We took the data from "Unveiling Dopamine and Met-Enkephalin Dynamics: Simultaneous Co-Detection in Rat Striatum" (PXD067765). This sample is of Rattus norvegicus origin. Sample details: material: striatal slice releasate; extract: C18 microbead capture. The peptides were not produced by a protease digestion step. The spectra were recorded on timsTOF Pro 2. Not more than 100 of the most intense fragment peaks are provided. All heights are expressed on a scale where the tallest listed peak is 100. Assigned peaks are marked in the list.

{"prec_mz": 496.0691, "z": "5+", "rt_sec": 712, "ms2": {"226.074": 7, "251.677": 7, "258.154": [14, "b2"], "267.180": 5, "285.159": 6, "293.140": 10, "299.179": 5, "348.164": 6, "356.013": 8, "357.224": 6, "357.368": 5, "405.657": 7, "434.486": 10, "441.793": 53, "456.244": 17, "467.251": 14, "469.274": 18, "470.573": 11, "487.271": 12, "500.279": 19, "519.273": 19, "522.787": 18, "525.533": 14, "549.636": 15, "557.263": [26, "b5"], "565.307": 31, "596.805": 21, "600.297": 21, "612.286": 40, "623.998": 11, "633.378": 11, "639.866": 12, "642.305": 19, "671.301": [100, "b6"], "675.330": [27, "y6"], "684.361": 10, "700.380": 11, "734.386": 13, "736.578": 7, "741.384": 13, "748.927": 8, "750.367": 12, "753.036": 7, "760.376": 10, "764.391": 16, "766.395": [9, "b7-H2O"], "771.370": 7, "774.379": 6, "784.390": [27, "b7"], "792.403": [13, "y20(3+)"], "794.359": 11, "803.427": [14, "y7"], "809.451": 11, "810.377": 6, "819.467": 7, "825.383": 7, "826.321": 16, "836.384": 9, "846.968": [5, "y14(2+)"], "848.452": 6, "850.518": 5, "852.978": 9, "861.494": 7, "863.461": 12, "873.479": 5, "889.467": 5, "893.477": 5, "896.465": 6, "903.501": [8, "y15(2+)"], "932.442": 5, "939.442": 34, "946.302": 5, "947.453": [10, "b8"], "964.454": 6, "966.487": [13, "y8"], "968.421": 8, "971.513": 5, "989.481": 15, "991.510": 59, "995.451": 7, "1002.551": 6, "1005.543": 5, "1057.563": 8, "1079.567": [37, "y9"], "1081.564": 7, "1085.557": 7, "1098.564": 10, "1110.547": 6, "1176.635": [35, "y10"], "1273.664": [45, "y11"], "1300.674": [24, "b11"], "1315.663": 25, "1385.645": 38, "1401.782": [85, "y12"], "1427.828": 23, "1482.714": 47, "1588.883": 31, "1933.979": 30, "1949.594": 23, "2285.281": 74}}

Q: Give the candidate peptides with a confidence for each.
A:
  TRPDSNIYKKPPIYKQRESVG (0.99)

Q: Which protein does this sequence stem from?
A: Dematin actin binding protein (Dmtn, A0A8I6AT61), residues 134 to 154; it is shared, with other genes numbering 1.

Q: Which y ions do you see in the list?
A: y6, y7, y8, y9, y10, y11, y12, y14, y15 and y20.

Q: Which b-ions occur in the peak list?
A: b2, b5, b6, b7, b8 and b11.

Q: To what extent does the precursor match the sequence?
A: Taking 496.0720 as the calculated m/z, the error equals -5.8 ppm.